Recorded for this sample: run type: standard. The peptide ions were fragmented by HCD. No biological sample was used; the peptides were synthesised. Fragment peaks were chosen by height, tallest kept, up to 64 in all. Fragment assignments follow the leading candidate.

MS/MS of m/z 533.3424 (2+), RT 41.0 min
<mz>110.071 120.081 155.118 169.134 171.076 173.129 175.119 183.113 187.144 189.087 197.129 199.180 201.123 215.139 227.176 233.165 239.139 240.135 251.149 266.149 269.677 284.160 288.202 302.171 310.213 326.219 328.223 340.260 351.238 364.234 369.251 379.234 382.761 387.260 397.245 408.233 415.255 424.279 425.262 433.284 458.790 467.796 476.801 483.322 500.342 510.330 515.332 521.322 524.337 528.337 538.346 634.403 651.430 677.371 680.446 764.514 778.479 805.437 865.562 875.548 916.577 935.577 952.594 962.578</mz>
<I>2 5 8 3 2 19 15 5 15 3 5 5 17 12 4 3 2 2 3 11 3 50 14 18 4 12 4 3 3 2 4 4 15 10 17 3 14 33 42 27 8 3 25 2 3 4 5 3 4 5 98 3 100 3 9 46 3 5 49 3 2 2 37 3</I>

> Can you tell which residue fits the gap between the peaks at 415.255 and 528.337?
gap=113.082; residue=leucine or isoleucine (L/I); residue mass=113.084

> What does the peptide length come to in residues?
Number of residues: 9.

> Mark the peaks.
y1+	175.119
y2+	288.202
y3+	425.262
y4+	538.346
y4++	269.677
y5+	651.430
y5++	326.219
y6+	764.514
y6++	382.761
y7+	865.562
y7++	433.284
y8+	952.594
y8++	476.801
b2+	201.123
b3+	302.171
b4+	415.255
b5+	528.337
b7+	778.479
y3-NH3+	408.233
y4-NH3+	521.322
y5-NH3+	634.403
y7-H2O++	424.279
y8-H2O++	467.796
b2-H2O+	183.113
b3-H2O+	284.160
b4-H2O+	397.245
b5-H2O+	510.330
a2+	173.129
a4+	387.260
a5+	500.342
precursor-H2O++	524.337
ST-H2O internal	171.076
TL-CO internal	187.144
ST internal	189.087
TL-H2O internal	197.129
LI-CO internal	199.180
TL internal	215.139
LI internal	227.176
LH internal	251.149
TLI-H2O internal	310.213
TLI internal	328.223
LIL internal	340.260
ILH internal	364.234
imm. H	110.071

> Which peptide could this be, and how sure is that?
LSTLILHLR (very high)

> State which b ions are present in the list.
b2, b3, b4, b5 and b7.

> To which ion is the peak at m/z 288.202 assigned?
It is y2+ at m/z 288.202: the last 2 residues (LR), charge 1+.